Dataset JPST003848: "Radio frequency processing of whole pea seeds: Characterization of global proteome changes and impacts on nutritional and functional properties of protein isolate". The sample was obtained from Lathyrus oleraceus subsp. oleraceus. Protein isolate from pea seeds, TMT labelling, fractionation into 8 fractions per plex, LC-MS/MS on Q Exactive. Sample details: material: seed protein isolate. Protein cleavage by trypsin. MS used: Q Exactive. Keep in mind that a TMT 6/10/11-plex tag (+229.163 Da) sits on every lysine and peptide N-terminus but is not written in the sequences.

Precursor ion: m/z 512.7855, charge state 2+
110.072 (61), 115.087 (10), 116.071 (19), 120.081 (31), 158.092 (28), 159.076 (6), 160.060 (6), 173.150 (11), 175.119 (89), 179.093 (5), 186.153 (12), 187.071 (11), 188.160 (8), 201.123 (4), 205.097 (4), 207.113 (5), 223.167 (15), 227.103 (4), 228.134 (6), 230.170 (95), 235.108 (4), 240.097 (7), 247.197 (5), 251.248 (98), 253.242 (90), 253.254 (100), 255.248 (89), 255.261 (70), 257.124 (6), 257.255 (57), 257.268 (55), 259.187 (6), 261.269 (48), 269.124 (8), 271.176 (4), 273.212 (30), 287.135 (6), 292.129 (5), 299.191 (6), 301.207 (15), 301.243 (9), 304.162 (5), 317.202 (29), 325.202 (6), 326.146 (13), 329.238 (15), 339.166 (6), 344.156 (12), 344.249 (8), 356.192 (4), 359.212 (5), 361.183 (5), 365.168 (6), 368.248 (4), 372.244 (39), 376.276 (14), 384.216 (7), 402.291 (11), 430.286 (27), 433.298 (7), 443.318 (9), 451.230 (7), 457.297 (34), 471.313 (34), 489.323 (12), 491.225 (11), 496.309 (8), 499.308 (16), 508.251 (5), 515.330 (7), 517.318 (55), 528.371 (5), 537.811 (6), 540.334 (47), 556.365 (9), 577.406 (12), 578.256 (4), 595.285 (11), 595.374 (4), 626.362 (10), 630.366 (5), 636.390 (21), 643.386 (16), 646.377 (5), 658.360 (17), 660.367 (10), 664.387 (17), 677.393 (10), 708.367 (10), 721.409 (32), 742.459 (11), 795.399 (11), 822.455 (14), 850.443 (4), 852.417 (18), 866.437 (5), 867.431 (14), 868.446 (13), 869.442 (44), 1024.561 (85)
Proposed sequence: SLSFGER
Confidence: secure, 99%
Chemical formula: C42[13C]4H74N11[15N]O14
Error: +1.2 ppm
Observed mass: 1023.556 Da
Ion assignments: y1 (175.119), y2 (304.162), y3 (361.183), y4 (508.251), y5 (595.285), y6 (708.367), b1 (317.202), b2 (430.286), b3 (517.318), b4 (664.387), b5 (721.409), b6 (850.443), y1-NH3 (158.092), y2-NH3 (287.135), y3-NH3 (344.156), y4-NH3 (491.225), y5-NH3 (578.256), b3-H2O (499.308), b4-H2O (646.377), a2 (402.291), a3 (489.323), a4 (636.390), a6 (822.455), prec (1024.561), int. SFG (292.129), Imm-F (120.081), tag ion (230.170)